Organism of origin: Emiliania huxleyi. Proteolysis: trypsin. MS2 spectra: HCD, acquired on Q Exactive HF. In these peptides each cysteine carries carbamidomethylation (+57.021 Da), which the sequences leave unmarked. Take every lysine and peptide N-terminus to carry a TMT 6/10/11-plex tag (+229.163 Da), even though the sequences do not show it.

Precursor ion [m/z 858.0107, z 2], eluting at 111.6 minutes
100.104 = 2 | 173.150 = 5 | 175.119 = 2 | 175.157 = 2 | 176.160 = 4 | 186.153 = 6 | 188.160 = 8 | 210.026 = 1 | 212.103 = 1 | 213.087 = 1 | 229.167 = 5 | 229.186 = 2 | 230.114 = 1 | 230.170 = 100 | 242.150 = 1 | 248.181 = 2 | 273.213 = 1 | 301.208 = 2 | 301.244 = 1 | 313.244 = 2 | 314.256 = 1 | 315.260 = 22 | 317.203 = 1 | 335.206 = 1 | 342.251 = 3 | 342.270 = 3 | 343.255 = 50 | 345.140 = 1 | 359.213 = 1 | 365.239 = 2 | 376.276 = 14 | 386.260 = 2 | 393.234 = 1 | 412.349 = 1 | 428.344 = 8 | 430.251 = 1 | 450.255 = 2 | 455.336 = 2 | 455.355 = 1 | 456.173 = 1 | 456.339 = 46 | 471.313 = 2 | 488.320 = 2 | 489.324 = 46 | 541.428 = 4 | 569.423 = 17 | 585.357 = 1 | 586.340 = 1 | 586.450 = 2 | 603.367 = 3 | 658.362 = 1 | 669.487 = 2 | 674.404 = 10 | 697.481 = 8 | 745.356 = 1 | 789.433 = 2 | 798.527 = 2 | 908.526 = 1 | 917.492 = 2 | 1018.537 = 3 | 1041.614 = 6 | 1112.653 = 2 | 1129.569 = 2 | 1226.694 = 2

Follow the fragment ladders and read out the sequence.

The 2+ precursor ion, m/z 858.0107, has neutral mass 1714.007 Da.

The y series is read from the C-terminus and starts from water plus a proton (19.018):
y1 376.276: +357.258 = K(+229.16)
y2 489.324: +113.048 = P(+15.99)
y3 603.367: +114.043 = N
y4 674.404: +71.037 = A
y5 789.433: +115.029 = D
y6 917.492: +128.059 = Q
y7 1018.537: +101.045 = T
The gap from the last y ion to the whole peptide (MH+) is 696.48, which corresponds to a gap (residues unknown)

The b-ion series, read from the N-terminus, with a start of 1.007 (one proton):
b1 343.255: +342.248 = L/I with the terminal +229.16
b2 456.339: +113.084 = L/I
b3 569.423: +113.084 = L/I
b4 697.481: +128.058 = Q
b5 798.527: +101.046 = T
b7 1041.614: +243.087 = a gap that fits D + Q, or E + N, or G + W (order open)
b8 1112.653: +71.039 = A
b9 1226.694: +114.041 = N
What remains between the final b ion and the whole peptide (MH+, less water)? 470.31 = a gap (residues unknown)

The match is LLIQTQDANP[Oxidation]K (calculated mass 1714.003 Da). The ladders do not distinguish L from I.

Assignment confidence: very likely
Fragment assignments:
mz,ion
376.276,y_1
489.324,y_2
603.367,y_3
674.404,y_4
789.433,y_5
917.492,y_6
1018.537,y_7
343.255,b_1
456.339,b_2
569.423,b_3
697.481,b_4
798.527,b_5
1041.614,b_7
1112.653,b_8
1226.694,b_9
471.313,y_2-H2O
585.357,y_3-H2O
586.340,y_3-NH3
1129.569,y_8-NH3
315.260,a_1
428.344,a_2
541.428,a_3
669.487,a_4
212.103,int QT-H2O
230.114,int QT
242.150,int IQ
345.140,int TQD
230.170,whole tag